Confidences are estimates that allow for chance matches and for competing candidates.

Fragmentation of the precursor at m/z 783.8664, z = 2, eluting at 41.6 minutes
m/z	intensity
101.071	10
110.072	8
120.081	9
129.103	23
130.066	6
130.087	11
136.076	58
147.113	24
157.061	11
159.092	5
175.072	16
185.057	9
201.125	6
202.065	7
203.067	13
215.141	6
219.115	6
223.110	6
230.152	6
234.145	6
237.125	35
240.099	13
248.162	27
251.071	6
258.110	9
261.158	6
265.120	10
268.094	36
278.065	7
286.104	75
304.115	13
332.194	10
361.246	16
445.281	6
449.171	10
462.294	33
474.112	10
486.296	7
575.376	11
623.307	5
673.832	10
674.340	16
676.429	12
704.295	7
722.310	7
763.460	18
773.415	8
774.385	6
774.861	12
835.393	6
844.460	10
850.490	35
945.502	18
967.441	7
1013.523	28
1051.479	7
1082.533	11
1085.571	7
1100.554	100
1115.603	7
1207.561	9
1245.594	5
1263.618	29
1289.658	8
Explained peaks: y1 at 147.11, y2 at 261.16, y3 at 332.19, y4 at 445.28, y6 at 674.34, y7 at 773.42, y8 at 844.46, y9 at 945.50, y11 at 1115.60, y13 at 1289.66, b2 at 278.07, y1-18 at 129.10, y1-17 at 130.09, a1 at 101.07, prec-18^2+ at 774.86
Interpretation: QC[Methylthio]SSGLTAVNDIANK
Posterior probability: 99%
Modified residues: methylthio (MMTS) blocking on C2
Monoisotopic mass: 1565.7178 Da
Intensity explained: 18%
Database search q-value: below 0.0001
Taxon: Saccharomyces cerevisiae
Residues whose order the peaks leave open: Q1-C2, G5-L6, N10-D11

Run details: Organism of origin: Saccharomyces cerevisiae. The sample: material: mitochondria; method: Orbitrap Exploris 480, DDA positive mode. Protease: trypsin.